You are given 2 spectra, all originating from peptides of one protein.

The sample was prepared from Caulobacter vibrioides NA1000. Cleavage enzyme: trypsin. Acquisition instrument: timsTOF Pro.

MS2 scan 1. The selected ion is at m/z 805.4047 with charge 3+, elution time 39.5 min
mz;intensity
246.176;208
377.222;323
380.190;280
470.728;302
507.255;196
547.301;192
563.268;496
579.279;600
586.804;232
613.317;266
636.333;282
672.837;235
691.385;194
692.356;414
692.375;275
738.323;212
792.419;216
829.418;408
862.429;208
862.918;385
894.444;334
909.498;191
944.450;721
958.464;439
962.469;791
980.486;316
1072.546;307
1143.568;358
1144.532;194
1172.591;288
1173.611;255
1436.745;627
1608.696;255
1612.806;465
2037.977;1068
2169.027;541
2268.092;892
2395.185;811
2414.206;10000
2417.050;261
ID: RLYNTASSSYVTLEHLSDMVK
Posterior probability: 99%
Identified fragments: 246.176 [y2], 377.222 [y3], 579.279 [y5], 692.356 [y6], 829.418 [y7], 958.464 [y8], 1172.591 [y10], 586.804 [y10^2], 636.333 [y11^2], 547.301 [b4], 980.486 [b9], 2037.977 [b18], 2169.027 [b19], 2268.092 [b20], 470.728 [y8-H2O^2], 962.469 [b9-H2O], 563.268 [b10-H2O^2], 2414.206 [precursor], 380.190 [int(LEH)]

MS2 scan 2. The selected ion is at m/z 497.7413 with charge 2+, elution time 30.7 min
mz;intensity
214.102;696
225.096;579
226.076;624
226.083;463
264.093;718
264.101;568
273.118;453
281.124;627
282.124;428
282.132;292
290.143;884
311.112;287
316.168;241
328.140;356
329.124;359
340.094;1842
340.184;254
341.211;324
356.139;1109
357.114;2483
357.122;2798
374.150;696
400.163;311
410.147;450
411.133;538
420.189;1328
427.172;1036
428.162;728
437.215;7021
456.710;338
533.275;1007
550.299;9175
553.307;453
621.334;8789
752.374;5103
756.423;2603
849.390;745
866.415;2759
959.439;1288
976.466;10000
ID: QNMALFDR
Posterior probability: 99%
Identified fragments: 290.143 [y2], 437.215 [y3], 550.299 [y4], 621.334 [y5], 752.374 [y6], 866.415 [y7], 374.150 [b3], 273.118 [y2-NH3], 420.189 [y3-NH3], 533.275 [y4-NH3], 849.390 [y7-NH3], 225.096 [b2-H2O], 226.083 [b2-NH3], 356.139 [b3-H2O], 357.122 [b3-NH3], 427.172 [b4-H2O], 428.162 [b4-NH3], 316.168 [int(MAL)]

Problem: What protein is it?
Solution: Methyl-accepting chemotaxis protein (CCNA_00543, A0A0H3C4X3).

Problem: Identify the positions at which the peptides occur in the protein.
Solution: RLYNTASSSYVTLEHLSDMVK (31-51), QNMALFDR (151-158).

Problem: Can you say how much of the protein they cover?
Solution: 29 out of 216 residues (13%).